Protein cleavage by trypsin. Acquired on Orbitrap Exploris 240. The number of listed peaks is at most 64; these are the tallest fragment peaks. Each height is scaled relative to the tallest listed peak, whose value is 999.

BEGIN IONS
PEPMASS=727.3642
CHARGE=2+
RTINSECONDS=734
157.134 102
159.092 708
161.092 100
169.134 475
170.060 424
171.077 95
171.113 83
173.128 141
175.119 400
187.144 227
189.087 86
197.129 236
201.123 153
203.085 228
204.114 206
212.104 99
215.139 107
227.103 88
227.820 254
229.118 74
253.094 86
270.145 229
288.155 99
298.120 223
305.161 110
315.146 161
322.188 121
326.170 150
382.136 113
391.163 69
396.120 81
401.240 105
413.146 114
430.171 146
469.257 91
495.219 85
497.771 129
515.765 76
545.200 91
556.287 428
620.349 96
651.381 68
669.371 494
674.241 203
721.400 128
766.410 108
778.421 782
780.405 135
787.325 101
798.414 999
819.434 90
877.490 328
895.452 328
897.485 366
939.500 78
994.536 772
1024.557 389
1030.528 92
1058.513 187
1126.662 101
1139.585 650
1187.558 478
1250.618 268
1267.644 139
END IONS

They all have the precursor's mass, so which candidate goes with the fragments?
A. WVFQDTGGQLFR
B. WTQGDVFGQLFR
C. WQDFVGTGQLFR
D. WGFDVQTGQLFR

C, peptide WQDFVGTGQLFR. The b and y ion matches total 5 for A, 4 for B, 11 for C and 5 for D.

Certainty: very high
Peak assignments: y1 = 175.119, y2 = 322.188, y5 = 620.349, y6 = 721.400, y7 = 778.421, y8 = 877.490, y9 = 1024.557, y10 = 1139.585, y11 = 1267.644, b2 = 315.146, b3 = 430.171, y2-NH3 = 305.161, y11-NH3 = 1250.618, b2-NH3 = 298.120, b3-NH3 = 413.146, internal-QDF = 391.163, immonium W = 159.092